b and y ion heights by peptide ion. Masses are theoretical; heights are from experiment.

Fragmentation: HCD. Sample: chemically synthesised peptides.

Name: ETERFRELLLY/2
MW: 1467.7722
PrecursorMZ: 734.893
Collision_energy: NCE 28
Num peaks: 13
182.081 32 y1
295.165 31 y2
410.209 6 b6++
474.730 30 b7++
516.241 10 b4
531.272 13 b8++
555.327 48 y8++
587.814 34 b9++
619.848 10 y9++
644.356 100 b10++
670.372 81 y10++
806.477 5 y6
953.545 15 y7

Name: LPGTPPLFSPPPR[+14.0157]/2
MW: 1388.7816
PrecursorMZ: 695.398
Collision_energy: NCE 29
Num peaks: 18
211.144 3 b2
268.166 2 b3
369.213 14 b4
462.769 3 y8++
466.266 1 b5
480.293 7 y4
511.295 100 y9++
561.819 2 y10++
567.325 6 y5
638.856 18 y12++
714.393 5 y6
823.471 1 b8
827.477 2 y7
910.503 1 b9
924.530 13 y8
1021.583 49 y9
1179.652 8 y11
1276.705 1 y12

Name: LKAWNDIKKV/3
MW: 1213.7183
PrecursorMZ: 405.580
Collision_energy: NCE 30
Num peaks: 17
118.086 27 y1
242.186 39 b2
244.184 69 y4++
246.181 81 y2
313.223 9 b3
358.719 7 y6++
374.276 62 y3
451.758 31 y7++
487.277 100 y8++
487.360 27 y4
499.303 9 b4
551.324 72 y9++
602.387 21 y5
716.430 82 y6
728.373 27 b6
902.509 18 y7
973.547 9 y8

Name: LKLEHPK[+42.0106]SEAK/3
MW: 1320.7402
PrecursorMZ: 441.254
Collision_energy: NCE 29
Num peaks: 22
147.113 17 y1
218.150 38 y2
242.186 10 b2
311.190 8 b5++
351.195 62 y6++
355.270 3 b3
419.725 49 y7++
434.225 11 y4
444.769 3 b7++
484.246 25 y8++
484.313 1 b4
488.285 1 b8++
540.788 100 y9++
552.806 6 b9++
588.325 2 b10++
604.330 11 y5
604.835 81 y10++
621.372 16 b5
701.383 92 y6
838.442 13 y7
967.484 7 y8
1080.568 3 y9

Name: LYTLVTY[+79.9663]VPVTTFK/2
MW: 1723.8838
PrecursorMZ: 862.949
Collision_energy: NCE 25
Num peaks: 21
277.155 15 b2
294.181 3 y2
378.202 31 b3
395.229 3 y3
491.286 11 b4
496.277 16 y4
568.275 6 y9++
590.355 9 b5
617.810 13 y10++
674.352 1 y11++
691.403 3 b6
692.398 31 y6
724.875 4 y12++
791.466 17 y7
934.432 3 b7
1033.501 3 b8
1034.496 26 y8
1135.543 100 y9
1234.612 55 y10
1347.696 12 y11
1448.744 10 y12

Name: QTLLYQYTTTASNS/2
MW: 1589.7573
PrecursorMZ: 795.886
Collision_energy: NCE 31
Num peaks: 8
220.093 96 y2
230.114 100 b2
307.125 41 y3
343.198 79 b3
456.282 65 b4
619.345 46 b5
747.404 66 b6
910.467 27 b7

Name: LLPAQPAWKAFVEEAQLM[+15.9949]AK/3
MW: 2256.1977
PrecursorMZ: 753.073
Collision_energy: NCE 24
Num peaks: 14
227.175 26 b2
365.185 4 y3
478.269 6 y4
523.324 9 b5
606.328 6 y5
677.365 9 y6
806.408 9 y7
867.948 70 y15++
931.977 6 y16++
935.450 13 y8
967.496 6 y17++
1016.022 100 y18++
1034.519 6 y9
1181.587 2 y10

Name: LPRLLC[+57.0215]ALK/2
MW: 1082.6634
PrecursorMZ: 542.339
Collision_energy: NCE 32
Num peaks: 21
147.113 79 y1
211.144 2 b2
260.197 27 y2
297.210 1 b5++
331.234 9 y3
367.245 9 b3
377.226 19 b6++
412.744 19 b7++
437.271 3 y7++
469.286 3 b8++
480.329 5 b4
485.797 28 y8++
491.265 8 y4
593.413 15 b5
604.349 3 y5
717.433 5 y6
753.444 17 b6
824.481 100 b7
873.534 2 y7
937.565 74 b8
970.587 7 y8

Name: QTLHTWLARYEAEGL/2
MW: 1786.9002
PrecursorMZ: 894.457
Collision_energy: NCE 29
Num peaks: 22
132.102 8 y1
189.123 8 y2
230.114 25 b2
343.198 8 b3
480.257 15 b4
581.304 14 b5
700.359 13 b11++
723.362 41 y12++
735.878 11 b12++
767.383 4 b6
779.904 9 y13++
800.399 20 b13++
828.910 16 b14++
830.428 7 y14++
837.410 25 y7
908.447 46 y8
1021.531 46 y9
1107.606 7 b9
1207.611 76 y10
1308.658 100 y11
1445.717 45 y12
1558.801 13 y13

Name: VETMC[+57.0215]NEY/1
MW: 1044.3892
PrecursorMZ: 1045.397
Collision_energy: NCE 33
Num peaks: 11
182.081 4 y1
229.118 59 b2
311.124 6 y2
330.166 100 b3
425.167 9 y3
461.206 10 b4
585.197 21 y4
621.237 7 b5
716.238 5 y5
735.280 4 b6
864.323 11 b7